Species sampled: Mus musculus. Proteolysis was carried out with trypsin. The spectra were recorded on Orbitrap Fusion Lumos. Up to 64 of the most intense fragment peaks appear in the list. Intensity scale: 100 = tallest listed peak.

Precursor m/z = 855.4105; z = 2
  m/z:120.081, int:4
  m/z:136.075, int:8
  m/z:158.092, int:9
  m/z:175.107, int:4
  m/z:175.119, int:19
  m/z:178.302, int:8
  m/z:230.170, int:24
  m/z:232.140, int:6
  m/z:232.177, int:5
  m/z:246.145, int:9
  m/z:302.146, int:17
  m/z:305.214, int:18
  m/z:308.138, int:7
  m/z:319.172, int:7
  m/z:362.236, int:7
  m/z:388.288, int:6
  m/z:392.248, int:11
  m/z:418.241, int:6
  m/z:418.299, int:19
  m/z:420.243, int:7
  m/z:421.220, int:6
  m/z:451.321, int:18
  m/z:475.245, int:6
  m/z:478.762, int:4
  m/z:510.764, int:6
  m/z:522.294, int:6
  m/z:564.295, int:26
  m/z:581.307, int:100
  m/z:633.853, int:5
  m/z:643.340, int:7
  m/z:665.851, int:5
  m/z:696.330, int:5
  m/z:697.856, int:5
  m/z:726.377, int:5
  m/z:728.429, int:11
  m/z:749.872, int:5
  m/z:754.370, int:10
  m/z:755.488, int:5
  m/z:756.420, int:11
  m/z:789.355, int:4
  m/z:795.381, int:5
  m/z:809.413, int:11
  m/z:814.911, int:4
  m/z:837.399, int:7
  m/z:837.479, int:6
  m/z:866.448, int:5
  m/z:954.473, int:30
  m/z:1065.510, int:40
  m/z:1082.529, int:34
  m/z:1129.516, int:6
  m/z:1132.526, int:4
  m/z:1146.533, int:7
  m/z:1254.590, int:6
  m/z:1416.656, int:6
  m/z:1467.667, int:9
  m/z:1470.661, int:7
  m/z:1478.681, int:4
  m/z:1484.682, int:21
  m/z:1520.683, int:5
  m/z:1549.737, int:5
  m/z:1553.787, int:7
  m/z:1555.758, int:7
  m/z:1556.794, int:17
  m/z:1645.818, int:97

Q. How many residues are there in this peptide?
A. Residues: 12.

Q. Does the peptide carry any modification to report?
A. Yes, namely a TMTpro tag on the N-terminus, oxidation to kynurenine on W4 and oxidation on M5.

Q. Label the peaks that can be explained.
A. y1 = 175.119; y2 = 232.140; y3 = 319.172; y4 = 418.241; y5 = 581.307; y6 = 696.330; y7 = 809.413; y9 = 1146.533; b1 = 392.248; b3 = 564.295; b4 = 754.370; b7 = 1129.516; b10 = 1478.681; y1-NH3 = 158.092; y3-NH3 = 302.146; y9-CH4SO = 1082.529; b7-CH4SO = 1065.510; a4 = 726.377; Y immonium = 136.075; cleaved tag = 305.214

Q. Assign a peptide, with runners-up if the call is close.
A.
1. (+304.21)-SGDW(+3.99)M(+15.99)IDYVSGR - 90%

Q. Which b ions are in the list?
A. b1, b3, b4, b7 and b10.